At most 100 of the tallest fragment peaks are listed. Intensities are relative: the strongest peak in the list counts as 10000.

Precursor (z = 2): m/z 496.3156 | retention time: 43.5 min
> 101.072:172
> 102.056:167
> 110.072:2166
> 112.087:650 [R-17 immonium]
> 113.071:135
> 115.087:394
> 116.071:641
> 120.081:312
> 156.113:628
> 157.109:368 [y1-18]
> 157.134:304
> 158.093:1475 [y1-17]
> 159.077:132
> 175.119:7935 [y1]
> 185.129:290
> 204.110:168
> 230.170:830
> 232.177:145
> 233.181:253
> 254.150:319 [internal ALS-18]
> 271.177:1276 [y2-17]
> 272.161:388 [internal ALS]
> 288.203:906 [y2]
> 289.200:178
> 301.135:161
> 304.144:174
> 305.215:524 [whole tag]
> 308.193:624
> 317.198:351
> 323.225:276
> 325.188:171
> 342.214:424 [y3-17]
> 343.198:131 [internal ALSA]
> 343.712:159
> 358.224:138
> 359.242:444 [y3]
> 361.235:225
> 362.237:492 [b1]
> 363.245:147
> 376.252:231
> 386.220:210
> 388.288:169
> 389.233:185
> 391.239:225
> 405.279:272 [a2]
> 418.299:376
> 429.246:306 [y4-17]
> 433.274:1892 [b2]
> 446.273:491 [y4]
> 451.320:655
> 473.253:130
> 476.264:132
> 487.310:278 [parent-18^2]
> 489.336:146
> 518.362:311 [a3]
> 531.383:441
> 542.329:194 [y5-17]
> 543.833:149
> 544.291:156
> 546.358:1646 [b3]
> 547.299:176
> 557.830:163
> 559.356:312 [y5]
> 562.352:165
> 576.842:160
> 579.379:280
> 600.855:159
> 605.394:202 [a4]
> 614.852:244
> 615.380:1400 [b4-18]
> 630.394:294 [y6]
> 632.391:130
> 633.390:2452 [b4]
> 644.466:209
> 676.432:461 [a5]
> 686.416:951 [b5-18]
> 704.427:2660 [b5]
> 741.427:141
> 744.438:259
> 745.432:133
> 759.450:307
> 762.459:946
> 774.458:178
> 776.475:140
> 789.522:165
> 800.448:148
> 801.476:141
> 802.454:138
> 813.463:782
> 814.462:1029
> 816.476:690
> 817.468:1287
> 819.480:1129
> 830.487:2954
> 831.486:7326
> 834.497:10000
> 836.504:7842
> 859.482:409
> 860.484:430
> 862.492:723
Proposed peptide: [TMTpro]-GALSALR
Match confidence: 0.99
Other contenders: none close
PTMs: a TMTpro tag on the N-terminus
Calculated mass: 990.6147 Da
Precursor mass error: +2.0 ppm
Explained intensity: 36%
Bonds covered: 6 of 6
From protein: Hepatocyte growth factor-regulated tyrosine kinase substrate (HGS, O14964)
Protein positions: 482-488
Taxon: Homo sapiens
Measured neutral mass: 990.617 Da
Residues whose order the peaks leave open: none

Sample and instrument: Cells lysed in strong lysis buffer, trypsin digestion, TMT labelling, glycopeptide enrichment with phenylboronic acid beads (glyco proteome), off-line pre-fractionation, nano-LC-MS/MS on Orbitrap (Q Exactive Plus / Exploris 480). The sample: organism: Homo sapiens; influenza A virus; strain: A549; material: cells; fraction: F13. enzyme=trypsin. Peptides were fragmented with HCD.